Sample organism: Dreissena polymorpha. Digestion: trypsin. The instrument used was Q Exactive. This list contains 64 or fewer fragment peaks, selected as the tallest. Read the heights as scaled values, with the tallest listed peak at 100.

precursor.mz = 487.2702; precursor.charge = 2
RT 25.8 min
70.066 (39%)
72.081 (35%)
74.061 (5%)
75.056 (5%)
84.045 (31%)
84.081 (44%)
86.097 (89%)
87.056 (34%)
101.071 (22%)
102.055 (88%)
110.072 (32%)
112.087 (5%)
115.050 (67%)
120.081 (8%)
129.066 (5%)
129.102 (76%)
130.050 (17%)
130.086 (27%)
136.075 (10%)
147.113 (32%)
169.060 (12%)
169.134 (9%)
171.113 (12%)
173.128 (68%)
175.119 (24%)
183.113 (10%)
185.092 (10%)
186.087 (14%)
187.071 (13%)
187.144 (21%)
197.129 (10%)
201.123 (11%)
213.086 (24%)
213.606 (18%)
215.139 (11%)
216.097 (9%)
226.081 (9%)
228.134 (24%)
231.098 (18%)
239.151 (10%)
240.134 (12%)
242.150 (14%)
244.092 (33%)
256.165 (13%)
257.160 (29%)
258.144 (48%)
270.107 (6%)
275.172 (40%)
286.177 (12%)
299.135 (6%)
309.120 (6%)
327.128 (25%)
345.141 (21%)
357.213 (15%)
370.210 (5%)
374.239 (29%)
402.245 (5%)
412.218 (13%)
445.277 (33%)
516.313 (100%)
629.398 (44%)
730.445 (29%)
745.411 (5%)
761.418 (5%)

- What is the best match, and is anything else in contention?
  GGETIAAVQK - almost certain, 99%

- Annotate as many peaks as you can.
  516.313: y5; 86.097: Imm-L/I; 102.055: Imm-E; 129.102: y1-H2O; 115.050: b2; 258.144: y2-NH3; 84.081: Imm-K-NH3; 629.398: y6; 275.172: y2; 72.081: Imm-V; 87.056: a2; 445.277: y4; 244.092: b3; 147.113: y1; 84.045: Imm-E-H2O; 374.239: y3; 730.445: y7; 257.160: y2-H2O; 130.086: y1-NH3; 327.128: b4-H2O; 228.134: internal VQ; 213.086: internal ET-H2O; 101.071: Imm-Q; 345.141: b4; 187.144: internal TI-CO; 231.098: internal ET; 357.213: y3-NH3; 242.150: internal AAV; 187.071: internal GE; 256.165: internal IAA; 169.060: internal GE-H2O; 286.177: internal TIA; 171.113: internal AV; 215.139: internal TI; 197.129: internal TI-H2O; 216.097: a3; 226.081: b3-H2O; 74.061: Imm-T; 370.210: internal AAVQ

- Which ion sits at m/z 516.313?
  The ion y5 accounts for m/z 516.313: the last 5 residues (AAVQK), charge 1+.